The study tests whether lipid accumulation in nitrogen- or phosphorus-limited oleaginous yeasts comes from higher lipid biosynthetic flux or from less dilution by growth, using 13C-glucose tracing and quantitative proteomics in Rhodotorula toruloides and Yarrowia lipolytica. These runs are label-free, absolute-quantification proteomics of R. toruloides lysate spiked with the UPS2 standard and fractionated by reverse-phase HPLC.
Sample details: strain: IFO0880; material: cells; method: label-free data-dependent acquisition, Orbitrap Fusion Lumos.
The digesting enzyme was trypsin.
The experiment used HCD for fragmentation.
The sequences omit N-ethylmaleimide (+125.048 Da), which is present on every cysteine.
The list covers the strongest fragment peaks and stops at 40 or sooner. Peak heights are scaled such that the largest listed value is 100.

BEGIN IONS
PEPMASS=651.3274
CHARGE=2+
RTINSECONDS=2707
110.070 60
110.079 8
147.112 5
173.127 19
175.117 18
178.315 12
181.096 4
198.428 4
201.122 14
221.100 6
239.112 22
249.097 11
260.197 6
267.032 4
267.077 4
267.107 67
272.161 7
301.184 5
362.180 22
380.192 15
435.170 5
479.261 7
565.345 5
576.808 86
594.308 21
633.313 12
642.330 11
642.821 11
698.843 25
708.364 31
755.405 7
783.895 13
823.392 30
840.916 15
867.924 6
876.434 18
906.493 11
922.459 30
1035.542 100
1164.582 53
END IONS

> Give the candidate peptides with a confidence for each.
HELVDQYLER
Conf.: very high

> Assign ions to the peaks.
175.117 (y1), 708.364 (y5), 823.392 (y6), 922.459 (y7), 1035.542 (y8), 1164.582 (y9), 267.107 (b2), 380.192 (b3), 479.261 (b4), 249.097 (b2-H2O), 362.180 (b3-H2O), 239.112 (a2), 642.821 (precursor-NH3(2+)), 110.070 (Imm-H)

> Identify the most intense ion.
m/z 1035.542 represents y8, namely the last 8 residues (LVDQYLER), charge 1+.

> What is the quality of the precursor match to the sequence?
Using the theoretical m/z of 651.3279, one obtains an error of -0.7 ppm.